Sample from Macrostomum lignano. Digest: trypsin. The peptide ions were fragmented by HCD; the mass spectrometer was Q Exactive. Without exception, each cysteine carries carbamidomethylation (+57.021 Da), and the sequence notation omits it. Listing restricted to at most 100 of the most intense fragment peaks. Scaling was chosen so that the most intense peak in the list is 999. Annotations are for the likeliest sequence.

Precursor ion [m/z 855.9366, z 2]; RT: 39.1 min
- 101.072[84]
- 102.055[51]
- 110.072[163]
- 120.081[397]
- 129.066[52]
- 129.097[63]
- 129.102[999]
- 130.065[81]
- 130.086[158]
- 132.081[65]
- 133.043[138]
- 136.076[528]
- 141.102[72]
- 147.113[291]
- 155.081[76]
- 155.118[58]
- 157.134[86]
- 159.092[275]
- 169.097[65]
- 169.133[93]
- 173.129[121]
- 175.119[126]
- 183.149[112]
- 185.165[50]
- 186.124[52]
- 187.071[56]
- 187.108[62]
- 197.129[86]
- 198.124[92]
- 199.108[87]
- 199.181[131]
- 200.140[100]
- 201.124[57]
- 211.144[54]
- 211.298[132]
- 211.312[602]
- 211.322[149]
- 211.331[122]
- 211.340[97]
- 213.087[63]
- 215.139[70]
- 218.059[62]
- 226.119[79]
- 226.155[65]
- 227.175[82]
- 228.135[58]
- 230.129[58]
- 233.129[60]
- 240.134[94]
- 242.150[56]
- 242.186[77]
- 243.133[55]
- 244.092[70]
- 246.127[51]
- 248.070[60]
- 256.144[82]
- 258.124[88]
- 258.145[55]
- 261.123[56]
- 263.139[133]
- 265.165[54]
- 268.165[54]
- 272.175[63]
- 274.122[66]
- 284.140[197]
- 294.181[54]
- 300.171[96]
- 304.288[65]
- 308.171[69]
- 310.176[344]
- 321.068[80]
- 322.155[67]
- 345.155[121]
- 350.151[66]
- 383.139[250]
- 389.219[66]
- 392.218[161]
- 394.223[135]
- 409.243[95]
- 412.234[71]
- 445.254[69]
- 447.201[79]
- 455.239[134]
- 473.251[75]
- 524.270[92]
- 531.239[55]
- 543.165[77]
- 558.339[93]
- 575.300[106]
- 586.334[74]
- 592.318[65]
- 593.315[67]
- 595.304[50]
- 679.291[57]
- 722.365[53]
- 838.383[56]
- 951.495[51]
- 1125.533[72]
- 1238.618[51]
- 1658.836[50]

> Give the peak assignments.
147.113 y1, 310.176 y2, 409.243 y3, 524.270 y4, 595.304 y5, 1125.533 y10, 1238.618 y11, 473.251 b4, 586.334 b5, 129.102 y1-H2O, 130.086 y1-NH3, 392.218 y3-NH3, 198.124 b2-H2O, 199.108 b2-NH3, 455.239 b4-H2O, 445.254 a4, 558.339 a5, 345.155 internal SAW, 101.072 imm(Q), 136.076 imm(Y), 159.092 imm(W)

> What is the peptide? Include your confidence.
KSAWLSSDQLADVYK
Chance of being right: 99%

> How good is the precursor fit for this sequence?
Since the calculated m/z is 855.9385, the error works out to -2.2 ppm.